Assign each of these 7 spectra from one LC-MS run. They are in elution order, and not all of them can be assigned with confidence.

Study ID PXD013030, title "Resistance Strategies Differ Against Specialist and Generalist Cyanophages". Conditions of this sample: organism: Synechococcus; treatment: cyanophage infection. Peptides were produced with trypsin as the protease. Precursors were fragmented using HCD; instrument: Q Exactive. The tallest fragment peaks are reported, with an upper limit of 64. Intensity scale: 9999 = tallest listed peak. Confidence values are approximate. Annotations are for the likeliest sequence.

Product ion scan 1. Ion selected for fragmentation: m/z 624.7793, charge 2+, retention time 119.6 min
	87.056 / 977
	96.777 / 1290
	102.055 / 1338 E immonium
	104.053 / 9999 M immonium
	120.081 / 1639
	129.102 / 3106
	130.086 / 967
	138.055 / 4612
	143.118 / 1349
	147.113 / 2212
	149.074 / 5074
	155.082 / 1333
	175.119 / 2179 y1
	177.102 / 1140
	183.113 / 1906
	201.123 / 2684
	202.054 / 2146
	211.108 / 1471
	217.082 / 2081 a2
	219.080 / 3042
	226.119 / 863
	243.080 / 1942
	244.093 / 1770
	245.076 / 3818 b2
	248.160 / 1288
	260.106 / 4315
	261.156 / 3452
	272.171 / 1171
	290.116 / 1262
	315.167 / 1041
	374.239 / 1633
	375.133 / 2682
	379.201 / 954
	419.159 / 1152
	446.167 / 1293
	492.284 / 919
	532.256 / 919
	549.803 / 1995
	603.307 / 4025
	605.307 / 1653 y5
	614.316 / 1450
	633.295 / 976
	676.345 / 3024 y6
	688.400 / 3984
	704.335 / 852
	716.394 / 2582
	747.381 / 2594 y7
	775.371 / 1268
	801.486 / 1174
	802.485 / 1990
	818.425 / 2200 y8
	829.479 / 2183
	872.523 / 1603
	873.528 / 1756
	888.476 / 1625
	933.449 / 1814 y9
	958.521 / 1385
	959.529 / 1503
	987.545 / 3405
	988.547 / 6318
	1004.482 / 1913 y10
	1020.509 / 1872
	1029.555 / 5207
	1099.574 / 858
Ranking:
* N[+0.9840]EADAAAVEAMR (98%)
Measured neutral mass: 1247.544 Da

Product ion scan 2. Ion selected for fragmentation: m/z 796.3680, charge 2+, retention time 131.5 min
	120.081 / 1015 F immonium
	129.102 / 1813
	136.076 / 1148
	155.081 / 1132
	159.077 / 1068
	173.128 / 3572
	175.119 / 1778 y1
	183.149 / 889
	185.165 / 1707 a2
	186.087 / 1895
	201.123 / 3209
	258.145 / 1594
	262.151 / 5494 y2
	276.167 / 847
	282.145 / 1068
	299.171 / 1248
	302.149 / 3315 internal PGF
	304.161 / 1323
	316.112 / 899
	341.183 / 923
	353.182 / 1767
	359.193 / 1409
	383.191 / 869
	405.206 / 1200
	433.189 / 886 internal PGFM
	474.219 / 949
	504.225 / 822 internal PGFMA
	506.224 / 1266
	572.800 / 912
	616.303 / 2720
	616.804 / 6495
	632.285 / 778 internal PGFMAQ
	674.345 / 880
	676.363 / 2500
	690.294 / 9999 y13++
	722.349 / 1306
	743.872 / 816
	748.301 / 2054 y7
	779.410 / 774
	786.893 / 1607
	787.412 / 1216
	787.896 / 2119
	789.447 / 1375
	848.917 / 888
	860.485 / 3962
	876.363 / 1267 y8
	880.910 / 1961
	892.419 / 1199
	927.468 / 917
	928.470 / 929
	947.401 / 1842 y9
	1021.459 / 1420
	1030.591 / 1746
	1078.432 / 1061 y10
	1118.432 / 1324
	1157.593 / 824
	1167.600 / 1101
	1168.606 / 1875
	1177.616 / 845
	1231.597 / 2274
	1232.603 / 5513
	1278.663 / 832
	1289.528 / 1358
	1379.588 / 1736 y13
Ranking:
* VIPGFMAQGGC[+57.0215]PN[+0.9840]SR (99%)
Measured neutral mass: 1590.721 Da

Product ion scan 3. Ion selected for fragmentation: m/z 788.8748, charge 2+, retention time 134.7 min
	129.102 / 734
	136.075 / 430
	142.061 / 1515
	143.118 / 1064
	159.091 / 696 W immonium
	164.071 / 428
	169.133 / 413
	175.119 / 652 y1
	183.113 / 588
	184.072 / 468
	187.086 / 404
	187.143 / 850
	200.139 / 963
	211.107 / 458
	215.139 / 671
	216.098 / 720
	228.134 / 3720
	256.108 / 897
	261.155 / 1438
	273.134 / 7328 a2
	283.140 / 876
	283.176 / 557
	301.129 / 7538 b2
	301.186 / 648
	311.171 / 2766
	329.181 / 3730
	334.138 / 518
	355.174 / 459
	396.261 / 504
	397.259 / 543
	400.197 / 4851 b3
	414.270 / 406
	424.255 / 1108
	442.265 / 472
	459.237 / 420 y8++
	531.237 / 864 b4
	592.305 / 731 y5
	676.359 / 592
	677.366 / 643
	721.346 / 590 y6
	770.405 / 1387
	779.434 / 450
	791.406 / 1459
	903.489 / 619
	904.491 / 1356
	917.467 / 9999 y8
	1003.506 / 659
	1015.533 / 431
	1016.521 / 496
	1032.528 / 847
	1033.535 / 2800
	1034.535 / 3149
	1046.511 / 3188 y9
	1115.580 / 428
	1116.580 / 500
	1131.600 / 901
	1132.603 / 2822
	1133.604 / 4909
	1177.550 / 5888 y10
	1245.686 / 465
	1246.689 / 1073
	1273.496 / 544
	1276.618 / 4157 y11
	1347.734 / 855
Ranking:
* [+57.0215]-GWVMEPVEQTTSR (65%)
* anything else (35%)
Measured neutral mass: 1575.735 Da

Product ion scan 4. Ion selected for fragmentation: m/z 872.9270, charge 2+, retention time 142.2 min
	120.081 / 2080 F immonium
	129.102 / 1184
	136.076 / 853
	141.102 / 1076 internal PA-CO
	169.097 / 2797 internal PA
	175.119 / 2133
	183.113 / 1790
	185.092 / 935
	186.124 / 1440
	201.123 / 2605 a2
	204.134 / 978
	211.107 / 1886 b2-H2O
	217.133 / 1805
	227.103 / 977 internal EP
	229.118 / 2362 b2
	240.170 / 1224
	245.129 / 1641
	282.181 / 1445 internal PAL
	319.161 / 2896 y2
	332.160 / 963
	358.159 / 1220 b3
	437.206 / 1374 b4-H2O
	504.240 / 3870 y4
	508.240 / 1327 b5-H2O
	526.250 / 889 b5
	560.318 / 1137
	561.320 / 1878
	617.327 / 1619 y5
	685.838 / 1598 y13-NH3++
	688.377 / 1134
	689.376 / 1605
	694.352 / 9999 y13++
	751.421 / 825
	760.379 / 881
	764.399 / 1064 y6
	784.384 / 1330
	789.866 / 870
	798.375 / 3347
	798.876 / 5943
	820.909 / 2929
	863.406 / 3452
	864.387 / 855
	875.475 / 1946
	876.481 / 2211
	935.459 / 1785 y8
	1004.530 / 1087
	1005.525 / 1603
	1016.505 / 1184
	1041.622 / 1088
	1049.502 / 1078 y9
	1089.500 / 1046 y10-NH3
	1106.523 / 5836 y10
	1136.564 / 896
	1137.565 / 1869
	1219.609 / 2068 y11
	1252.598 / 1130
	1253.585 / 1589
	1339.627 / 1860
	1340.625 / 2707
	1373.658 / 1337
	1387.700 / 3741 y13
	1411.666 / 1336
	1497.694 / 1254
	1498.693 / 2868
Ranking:
* EVEPALGNGNFLGQK[+57.0215]D (50%)
* EVEPALGNGNFLGQKD[+57.0215] (25%)
* anything else (25%)
The doubt is over which residue is modified.
Measured neutral mass: 1743.839 Da

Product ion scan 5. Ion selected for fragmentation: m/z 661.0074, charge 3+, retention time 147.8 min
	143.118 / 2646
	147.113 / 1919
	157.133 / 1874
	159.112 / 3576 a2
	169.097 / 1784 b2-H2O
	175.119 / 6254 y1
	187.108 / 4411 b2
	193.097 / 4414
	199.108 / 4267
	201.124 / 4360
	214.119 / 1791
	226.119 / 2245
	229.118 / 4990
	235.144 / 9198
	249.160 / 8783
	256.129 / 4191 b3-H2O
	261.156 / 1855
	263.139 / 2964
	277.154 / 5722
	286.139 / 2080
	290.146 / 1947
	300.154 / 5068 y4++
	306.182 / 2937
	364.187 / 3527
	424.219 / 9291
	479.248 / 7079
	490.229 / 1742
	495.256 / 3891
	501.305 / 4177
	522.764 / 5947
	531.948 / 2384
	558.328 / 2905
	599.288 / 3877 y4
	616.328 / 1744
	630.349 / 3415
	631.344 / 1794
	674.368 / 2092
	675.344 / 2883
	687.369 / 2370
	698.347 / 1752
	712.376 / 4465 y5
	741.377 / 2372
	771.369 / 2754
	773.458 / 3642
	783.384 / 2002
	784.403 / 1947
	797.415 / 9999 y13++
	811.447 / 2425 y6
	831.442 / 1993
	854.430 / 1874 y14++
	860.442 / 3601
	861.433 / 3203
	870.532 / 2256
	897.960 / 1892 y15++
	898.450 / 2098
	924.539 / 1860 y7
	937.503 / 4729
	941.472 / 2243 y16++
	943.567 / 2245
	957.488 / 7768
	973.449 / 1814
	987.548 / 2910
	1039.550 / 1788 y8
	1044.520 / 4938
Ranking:
* VSSNPSELQDLVLTH[+57.0215]ER (55%)
* VSSNPSELQDLVLTHE[+57.0215]R (15%)
* anything else (30%)
The doubt is over which residue is modified.
Measured neutral mass: 1980.000 Da

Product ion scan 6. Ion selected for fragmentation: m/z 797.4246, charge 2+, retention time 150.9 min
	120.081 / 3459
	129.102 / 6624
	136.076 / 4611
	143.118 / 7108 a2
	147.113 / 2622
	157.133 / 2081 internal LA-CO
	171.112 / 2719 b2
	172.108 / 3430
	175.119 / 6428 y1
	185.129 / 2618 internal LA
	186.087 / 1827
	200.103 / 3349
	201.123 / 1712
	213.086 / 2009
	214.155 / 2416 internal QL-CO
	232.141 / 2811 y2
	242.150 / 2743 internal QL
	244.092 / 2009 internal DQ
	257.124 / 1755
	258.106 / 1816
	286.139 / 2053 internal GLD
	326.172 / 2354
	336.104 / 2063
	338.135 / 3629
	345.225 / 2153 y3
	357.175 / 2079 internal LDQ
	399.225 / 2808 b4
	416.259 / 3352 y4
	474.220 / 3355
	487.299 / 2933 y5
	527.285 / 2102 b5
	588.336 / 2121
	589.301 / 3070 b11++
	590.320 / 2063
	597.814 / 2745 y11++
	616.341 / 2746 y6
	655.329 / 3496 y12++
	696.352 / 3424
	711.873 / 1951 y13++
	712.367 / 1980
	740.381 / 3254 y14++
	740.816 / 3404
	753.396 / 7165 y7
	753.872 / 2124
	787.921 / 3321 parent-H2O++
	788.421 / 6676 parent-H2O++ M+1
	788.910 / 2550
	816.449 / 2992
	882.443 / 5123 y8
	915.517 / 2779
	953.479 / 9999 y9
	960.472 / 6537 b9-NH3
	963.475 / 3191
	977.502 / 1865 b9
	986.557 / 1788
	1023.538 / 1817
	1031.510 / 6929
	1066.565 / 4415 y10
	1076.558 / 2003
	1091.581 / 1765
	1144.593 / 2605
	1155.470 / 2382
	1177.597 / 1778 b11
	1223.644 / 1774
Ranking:
* LGLDQLAEHEAALGR at M+1 (99%)
Measured neutral mass: 1592.835 Da (M+1 peak)

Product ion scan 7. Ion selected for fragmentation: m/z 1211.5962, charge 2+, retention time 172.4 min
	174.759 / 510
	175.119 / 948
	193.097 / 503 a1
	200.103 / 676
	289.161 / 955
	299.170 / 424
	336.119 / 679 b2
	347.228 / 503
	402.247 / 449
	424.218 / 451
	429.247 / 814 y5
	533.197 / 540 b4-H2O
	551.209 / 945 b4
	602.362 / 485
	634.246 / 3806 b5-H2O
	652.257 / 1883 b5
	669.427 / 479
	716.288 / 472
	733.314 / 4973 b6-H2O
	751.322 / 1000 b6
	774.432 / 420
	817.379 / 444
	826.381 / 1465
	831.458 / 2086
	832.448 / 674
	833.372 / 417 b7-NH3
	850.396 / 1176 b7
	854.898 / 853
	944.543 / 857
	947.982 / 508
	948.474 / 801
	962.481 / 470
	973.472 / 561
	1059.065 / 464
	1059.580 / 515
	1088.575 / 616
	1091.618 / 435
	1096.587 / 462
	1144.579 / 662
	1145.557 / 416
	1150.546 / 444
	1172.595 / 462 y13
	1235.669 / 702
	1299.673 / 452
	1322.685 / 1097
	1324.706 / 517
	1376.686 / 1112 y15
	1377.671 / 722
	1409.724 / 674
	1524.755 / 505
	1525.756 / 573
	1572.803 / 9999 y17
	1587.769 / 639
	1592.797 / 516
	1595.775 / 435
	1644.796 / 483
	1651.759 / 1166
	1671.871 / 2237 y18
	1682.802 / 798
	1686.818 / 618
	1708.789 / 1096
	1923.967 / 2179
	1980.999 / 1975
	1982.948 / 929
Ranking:
* [+57.0215]-YDSQTVVPVGFDLSNSGAVGPGAK (35%)
* YD[+57.0215]SQTVVPVGFDLSNSGAVGPGAK (5%)
* anything else (60%)
The doubt is over which residue is modified.
Measured neutral mass: 2421.178 Da